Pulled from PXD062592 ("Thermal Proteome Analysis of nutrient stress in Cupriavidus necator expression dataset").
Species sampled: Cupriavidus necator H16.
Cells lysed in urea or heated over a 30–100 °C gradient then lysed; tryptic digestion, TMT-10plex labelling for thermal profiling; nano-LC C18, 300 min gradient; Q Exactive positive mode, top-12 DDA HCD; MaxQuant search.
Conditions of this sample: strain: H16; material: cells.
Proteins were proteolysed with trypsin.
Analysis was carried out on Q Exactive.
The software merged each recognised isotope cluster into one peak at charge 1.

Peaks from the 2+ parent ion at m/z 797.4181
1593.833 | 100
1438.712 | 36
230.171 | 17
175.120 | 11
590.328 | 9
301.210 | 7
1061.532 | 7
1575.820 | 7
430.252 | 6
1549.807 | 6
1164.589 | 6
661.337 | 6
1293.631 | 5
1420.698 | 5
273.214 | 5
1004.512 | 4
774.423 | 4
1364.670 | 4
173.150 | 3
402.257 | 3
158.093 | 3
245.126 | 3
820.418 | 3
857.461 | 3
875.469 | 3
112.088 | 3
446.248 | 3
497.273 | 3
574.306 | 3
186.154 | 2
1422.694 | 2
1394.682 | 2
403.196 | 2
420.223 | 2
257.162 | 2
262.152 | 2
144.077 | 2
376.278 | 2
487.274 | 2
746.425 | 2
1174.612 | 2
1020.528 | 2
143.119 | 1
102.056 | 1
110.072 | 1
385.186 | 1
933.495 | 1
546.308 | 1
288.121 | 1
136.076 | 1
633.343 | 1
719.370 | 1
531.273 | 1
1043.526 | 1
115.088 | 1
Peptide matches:
1) (tmt)-AEGSSITEGIGTSR (prob. 0.99)
Formula: C62[13C]4H113N18[15N]O26
Monoisotopic mass: 1592.8209 Da
Precursor error: +0.5 ppm
Bonds covered: 12 of 13
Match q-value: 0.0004
Source protein: Cysteine synthase (cysK2, Q0KAG7)
Taxon: Cupriavidus necator
Measured neutral mass: 1592.822 Da
Peak assignments:
1593.833 | 100 [p]
1438.712 | 36 [?]
230.171 | 17 [cleaved tag]
175.120 | 11 [y1]
590.328 | 9 [y6]
301.210 | 7 [b1]
1061.532 | 7 [b9]
1575.820 | 7 [?]
430.252 | 6 [b2]
1549.807 | 6 [?]
1164.589 | 6 [y12]
661.337 | 6 [b5]
1293.631 | 5 [y13]
1420.698 | 5 [?]
273.214 | 5 [a1]
1004.512 | 4 [b8]
774.423 | 4 [b6]
1364.670 | 4 [?]
173.150 | 3 [?]
402.257 | 3 [a2]
158.093 | 3 [y1-NH3]
245.126 | 3 [y2-NH3]
820.418 | 3 [y8]
857.461 | 3 [b7-H2O]
875.469 | 3 [b7]
112.088 | 3 [imm. R-NH3]
446.248 | 3 [?]
497.273 | 3 [?]
574.306 | 3 [b4]
186.154 | 2 [?]
1422.694 | 2 [?]
1394.682 | 2 [?]
403.196 | 2 [y4-NH3]
420.223 | 2 [y4]
257.162 | 2 [?]
262.152 | 2 [y2]
144.077 | 2 [?]
376.278 | 2 [?]
487.274 | 2 [b3]
746.425 | 2 [a6]
1174.612 | 2 [b10]
1020.528 | 2 [y10]
143.119 | 1 [?]
102.056 | 1 [imm. E]
110.072 | 1 [?]
385.186 | 1 [?]
933.495 | 1 [y9]
546.308 | 1 [a4]
288.121 | 1 [internal-TEG]
136.076 | 1 [?]
633.343 | 1 [a5]
719.370 | 1 [y7]
531.273 | 1 [?]
1043.526 | 1 [b9-H2O]
115.088 | 1 [?]